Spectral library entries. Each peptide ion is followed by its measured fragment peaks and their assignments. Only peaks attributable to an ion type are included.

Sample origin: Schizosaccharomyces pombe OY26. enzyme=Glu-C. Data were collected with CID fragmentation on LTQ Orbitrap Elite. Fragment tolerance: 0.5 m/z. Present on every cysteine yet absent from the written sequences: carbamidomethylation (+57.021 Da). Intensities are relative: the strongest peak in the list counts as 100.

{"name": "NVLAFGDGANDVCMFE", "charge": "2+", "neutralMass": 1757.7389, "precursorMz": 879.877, "peak_mz": [295.04, 327.18, 398.40, 426.29, 545.24, 546.44, 568.14, 585.23, 586.16, 587.21, 685.16, 717.49, 718.50, 827.42, 828.49, 845.32, 914.37, 915.50, 959.52, 960.66, 1042.47, 1074.50, 1156.54, 1173.61, 1174.57, 1214.46, 1215.40, 1333.58, 1334.74, 1361.52, 1362.59, 1432.57, 1433.59, 1446.60, 1464.64, 1465.71, 1611.62], "y": [11, 13, 20, 6, 25, 6, 4, 6, 55, 25, 11, 8, 4, 5, 11, 17, 15, 6, 15, 4, 12, 8, 14, 100, 29, 73, 22, 36, 10, 69, 22, 46, 11, 11, 60, 24, 4], "assignment": ["y2", "b3", "b4", "y3", "b5", "b5 M+1", "y4-H2O", "b6-NH3", "y4", "y4 M+1", "y5", "b7", "b7 M+1", "b9-H2O", "b9-NH3", "b9", "y7", "y7 M+1", "b10", "b10 M+1", "y9", "b11", "b12-NH3", "b12", "b12 M+1", "y11", "y11 M+1", "b13", "b13 M+1", "y12", "y12 M+1", "y13", "y13 M+1", "b14-H2O", "b14", "b14 M+1", "b15"]}
Estimated confidence: 99%

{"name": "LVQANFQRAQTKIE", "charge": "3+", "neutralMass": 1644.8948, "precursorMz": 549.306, "peak_mz": [185.04, 213.09, 341.23, 472.75, 487.47, 490.39, 491.35, 560.89, 618.05, 653.54, 655.06, 717.58, 767.08], "y": [7, 4, 3, 31, 9, 5, 2, 4, 15, 46, 10, 100, 6], "assignment": ["a2", "b2", "b3", "y12-H2O 3+", "y8 2+", "y4", "y4 M+1", "y9 2+", "y10 2+ or y5", "y11 2+", "b6-H2O", "y12 2+", "y13 2+"]}
Estimated confidence: 99%

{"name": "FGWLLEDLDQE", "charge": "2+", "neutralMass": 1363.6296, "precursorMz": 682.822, "peak_mz": [276.16, 391.30, 476.36, 486.28, 504.42, 601.28, 617.35, 619.24, 620.37, 718.50, 728.48, 746.41, 747.48, 748.34, 749.54, 861.34, 974.55, 1089.73, 1217.61], "y": [10, 31, 5, 9, 21, 12, 43, 70, 8, 14, 4, 100, 7, 38, 4, 37, 40, 9, 74], "assignment": ["y2", "b3 or y3", "a4", "b4-H2O or y4-H2O", "y4 or b4", "y5-H2O", "b5", "y5", "y5 M+1", "a6", "b6-H2O", "b6", "b6 M+1", "y6", "y6 M+1", "y7", "y8", "b9", "y10"]}
Estimated confidence: 98%

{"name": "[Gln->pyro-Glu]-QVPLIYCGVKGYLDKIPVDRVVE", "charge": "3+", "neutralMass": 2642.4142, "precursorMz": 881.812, "peak_mz": [308.10, 421.25, 502.32, 534.28, 535.39, 697.45, 812.05, 813.48, 814.47, 926.62, 927.66, 974.01, 1054.74, 1055.43, 1168.69, 1169.63, 1170.80], "y": [6, 6, 5, 6, 3, 3, 23, 100, 42, 10, 6, 7, 3, 12, 3, 5, 2], "assignment": ["b3", "b4", "y4", "b5", "b5 M+1", "b6", "y21 3+", "y7", "y7 M+1", "y8", "y8 M+1", "y17 2+", "y9", "y18 2+", "y20 2+", "y10", "y10 M+1"]}
Estimated confidence: 99%